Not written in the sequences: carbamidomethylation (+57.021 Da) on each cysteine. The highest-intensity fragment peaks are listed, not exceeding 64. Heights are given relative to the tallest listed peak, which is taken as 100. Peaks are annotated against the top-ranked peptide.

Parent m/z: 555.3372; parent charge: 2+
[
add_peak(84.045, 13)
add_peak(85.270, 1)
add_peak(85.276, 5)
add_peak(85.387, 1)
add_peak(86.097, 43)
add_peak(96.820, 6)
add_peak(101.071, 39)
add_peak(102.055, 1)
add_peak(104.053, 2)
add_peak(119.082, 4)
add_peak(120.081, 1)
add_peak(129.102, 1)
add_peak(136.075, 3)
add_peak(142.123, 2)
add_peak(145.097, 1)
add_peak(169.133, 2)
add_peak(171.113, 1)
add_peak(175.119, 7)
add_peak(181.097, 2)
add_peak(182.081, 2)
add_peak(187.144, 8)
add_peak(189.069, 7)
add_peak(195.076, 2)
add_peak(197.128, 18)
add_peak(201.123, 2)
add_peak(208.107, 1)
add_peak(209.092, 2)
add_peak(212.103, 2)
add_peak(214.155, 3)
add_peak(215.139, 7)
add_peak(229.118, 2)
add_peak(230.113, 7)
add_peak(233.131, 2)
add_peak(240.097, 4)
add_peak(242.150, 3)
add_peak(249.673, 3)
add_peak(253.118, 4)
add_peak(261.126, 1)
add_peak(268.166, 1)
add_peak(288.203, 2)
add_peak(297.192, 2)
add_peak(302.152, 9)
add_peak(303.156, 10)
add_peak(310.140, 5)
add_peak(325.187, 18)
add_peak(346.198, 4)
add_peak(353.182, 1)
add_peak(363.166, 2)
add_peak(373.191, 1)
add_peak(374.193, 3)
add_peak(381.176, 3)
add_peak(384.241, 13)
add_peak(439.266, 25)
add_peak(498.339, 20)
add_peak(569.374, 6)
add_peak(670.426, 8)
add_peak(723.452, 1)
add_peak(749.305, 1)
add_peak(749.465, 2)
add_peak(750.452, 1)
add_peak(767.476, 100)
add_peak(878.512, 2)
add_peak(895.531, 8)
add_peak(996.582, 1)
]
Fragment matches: 175.119 y1, 288.203 y2, 498.339 y4, 569.374 y5, 670.426 y6, 767.476 y7, 384.241 y7^2+, 895.531 y8, 996.582 y9, 215.139 b2, 749.465 y7-H2O, 750.452 y7-NH3, 878.512 y8-NH3, 439.266 y8-H2O^2+, 197.128 b2-H2O, 325.187 b3-H2O, 187.144 a2, 212.103 int. TQ-H2O, 230.113 int. TQ, 84.045 immonium Q-NH3, 86.097 immonium L/I, 101.071 immonium Q
Sequence: ITQPTAPLIR (confidence 99%)
Modified residues: none
Matched intensity: 75%
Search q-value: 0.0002
Observed mass: 1108.660 Da
Residues whose order the peaks leave open: P7-L8

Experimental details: The sample: organism: Synechococcus; treatment: uninfected. The enzyme used for digestion was trypsin. Spectra were recorded on Q Exactive using HCD fragmentation.